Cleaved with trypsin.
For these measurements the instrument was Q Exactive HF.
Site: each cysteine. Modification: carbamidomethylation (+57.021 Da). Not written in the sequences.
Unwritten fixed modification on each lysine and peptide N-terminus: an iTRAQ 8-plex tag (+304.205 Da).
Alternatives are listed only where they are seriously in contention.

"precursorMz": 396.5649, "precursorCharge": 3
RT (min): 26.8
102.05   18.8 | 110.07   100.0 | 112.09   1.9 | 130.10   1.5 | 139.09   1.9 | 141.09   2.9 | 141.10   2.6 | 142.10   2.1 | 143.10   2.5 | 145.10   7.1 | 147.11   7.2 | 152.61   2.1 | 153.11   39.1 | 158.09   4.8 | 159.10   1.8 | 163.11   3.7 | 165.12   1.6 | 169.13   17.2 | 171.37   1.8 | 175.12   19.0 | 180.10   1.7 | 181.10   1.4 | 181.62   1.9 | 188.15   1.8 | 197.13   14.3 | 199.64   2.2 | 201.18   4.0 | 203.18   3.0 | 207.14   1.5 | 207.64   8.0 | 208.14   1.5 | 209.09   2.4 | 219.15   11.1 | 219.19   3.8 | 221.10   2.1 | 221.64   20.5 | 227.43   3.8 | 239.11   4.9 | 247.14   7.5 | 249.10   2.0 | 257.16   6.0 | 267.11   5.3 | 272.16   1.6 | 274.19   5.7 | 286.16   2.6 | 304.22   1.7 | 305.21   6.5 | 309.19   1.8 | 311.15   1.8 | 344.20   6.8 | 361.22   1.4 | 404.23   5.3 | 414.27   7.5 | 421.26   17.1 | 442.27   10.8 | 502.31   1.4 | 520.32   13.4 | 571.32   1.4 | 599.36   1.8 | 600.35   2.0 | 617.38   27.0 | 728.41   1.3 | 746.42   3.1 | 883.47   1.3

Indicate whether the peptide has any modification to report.
No modifications to list.

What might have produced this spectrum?
HEPVFVR
Conf.: secure

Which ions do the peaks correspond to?
* 175.12 = y1
* 274.19 = y2
* 421.26 = y3
* 520.32 = y4
* 617.38 = y5
* 309.19 = y5²⁺
* 746.42 = y6
* 442.27 = b1
* 221.64 = b1²⁺
* 571.32 = b2
* 286.16 = b2²⁺
* 158.09 = y1-NH3
* 257.16 = y2-NH3
* 404.23 = y3-NH3
* 600.35 = y5-NH3
* 728.41 = y6-H2O
* 414.27 = a1
* 169.13 = internal-PV-CO
* 197.13 = internal-PV
* 219.15 = internal-VF-CO
* 247.14 = internal-VF
* 344.20 = internal-PVF
* 102.05 = immonium E
* 110.07 = immonium H
* 112.09 = immonium R-NH3

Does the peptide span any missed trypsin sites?
It has none.

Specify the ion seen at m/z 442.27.
The peak at m/z 442.27 is the ion b1, which here means the first residue (H), charge 1+.

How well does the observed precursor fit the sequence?
Calc. m/z 396.5661, error -3.1 ppm.